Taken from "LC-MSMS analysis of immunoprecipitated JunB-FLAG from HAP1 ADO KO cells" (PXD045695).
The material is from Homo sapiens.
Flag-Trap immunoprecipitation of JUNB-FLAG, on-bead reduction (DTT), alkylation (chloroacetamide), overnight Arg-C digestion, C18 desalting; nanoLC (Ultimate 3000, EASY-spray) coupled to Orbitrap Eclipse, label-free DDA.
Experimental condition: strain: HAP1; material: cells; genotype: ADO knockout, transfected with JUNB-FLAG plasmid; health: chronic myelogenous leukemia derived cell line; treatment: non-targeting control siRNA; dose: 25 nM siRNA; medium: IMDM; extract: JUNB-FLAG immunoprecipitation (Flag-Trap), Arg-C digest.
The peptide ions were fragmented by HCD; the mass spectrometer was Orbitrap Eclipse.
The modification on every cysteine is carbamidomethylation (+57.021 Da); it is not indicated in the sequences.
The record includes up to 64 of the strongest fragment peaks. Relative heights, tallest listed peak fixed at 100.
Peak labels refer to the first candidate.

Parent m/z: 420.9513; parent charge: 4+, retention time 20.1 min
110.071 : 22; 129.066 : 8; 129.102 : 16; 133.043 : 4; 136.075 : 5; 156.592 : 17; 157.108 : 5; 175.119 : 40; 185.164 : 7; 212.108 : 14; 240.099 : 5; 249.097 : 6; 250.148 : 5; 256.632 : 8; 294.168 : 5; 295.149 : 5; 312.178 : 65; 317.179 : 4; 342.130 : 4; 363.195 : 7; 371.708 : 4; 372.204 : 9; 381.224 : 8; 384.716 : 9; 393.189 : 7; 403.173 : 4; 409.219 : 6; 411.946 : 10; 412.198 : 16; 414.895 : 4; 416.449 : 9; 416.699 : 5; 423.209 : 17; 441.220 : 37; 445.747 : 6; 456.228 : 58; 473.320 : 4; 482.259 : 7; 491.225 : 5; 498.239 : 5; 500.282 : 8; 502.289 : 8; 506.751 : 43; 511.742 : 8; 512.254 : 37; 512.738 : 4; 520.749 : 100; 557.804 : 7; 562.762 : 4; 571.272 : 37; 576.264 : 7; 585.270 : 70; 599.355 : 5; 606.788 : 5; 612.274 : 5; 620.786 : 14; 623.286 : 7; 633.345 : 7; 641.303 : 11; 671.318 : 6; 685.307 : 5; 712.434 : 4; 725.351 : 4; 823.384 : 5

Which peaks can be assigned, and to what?
110.07 immonium H
156.59 y2(2+)
157.11 y1-H2O
175.12 y1
212.11 y3-H2O(2+)
250.15 b3(2+)
256.63 y4(2+)
294.17 y2-H2O
295.15 y2-NH3
312.18 y2
342.13 PED internal
363.20 b5(2+)
412.20 b6-NH3(2+)
416.45 prec-H2O(4+)
416.70 prec-H2O(4+)+i
423.21 y3-H2O
441.22 y3
456.23 b7(2+)
482.26 b3-NH3
511.74 b8-H2O(2+)
512.25 y4
520.75 b8(2+)
576.26 b9-H2O(2+)
585.27 b9(2+)
612.27 b10-NH3(2+)
620.79 b10(2+)
623.29 y5-H2O
641.30 y5
685.31 b11(2+)
823.38 b6-NH3

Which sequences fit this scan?
RWRPEDAEEAEHR, probability 0.99

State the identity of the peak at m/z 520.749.
The ion b8(2+) gives the peak at m/z 520.749; it corresponds to the first 8 residues (RWRPEDAE), charge 2+.